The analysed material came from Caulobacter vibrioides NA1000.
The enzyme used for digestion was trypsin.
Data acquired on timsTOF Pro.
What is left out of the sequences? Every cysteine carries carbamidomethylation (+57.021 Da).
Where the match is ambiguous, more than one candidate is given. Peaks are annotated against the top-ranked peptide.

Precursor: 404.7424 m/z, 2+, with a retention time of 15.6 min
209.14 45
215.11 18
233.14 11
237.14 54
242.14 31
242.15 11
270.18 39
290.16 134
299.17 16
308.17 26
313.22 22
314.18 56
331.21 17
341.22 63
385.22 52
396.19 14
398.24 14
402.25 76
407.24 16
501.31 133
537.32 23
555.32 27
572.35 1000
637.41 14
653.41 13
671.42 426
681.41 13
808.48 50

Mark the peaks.
331.21  y3
402.25  y4
501.31  y5
572.35  y6
671.42  y7
237.14  b2
308.17  b3
407.24  b4
215.11  y2-NH3
314.18  y3-NH3
385.22  y4-NH3
555.32  y6-NH3
290.16  b3-H2O
209.14  a2
808.48  precursor
270.18  int(VAV)
341.22  int(VAVA)

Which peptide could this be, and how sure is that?
1. HVAVAVGR, 0.99